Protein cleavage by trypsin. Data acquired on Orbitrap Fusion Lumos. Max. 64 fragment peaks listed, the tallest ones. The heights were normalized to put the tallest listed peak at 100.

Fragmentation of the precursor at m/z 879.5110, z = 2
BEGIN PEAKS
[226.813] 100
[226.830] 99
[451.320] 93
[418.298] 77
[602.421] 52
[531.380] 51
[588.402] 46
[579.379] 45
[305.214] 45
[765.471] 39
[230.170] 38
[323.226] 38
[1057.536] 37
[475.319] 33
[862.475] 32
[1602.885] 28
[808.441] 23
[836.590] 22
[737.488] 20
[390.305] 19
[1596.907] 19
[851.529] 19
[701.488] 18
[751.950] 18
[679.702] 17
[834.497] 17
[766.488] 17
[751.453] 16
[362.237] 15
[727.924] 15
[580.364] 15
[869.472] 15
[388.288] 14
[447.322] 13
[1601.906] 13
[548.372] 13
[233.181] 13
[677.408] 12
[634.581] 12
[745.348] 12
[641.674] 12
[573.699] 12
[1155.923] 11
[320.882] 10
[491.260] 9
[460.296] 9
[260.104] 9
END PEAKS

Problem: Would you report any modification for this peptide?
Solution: Affirmative: a TMTpro tag on the N-terminus and a TMTpro tag on K11.

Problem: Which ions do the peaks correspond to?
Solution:
m/z 451.32: y1
m/z 588.40: b3
m/z 305.21: intact tag
m/z 1057.54: y7
m/z 475.32: b2
m/z 701.49: b4
m/z 362.24: b1
m/z 580.36: y2
m/z 869.47: y5
m/z 447.32: a2

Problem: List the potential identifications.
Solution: [+304.2071]-GLLIGMGMTEK[+304.2071]
Est. probability: 0.99

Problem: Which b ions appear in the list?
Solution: b1, b2, b3 and b4.

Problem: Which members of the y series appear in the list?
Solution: y1, y2, y5 and y7.

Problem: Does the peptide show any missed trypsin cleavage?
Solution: Missed cleavages: none.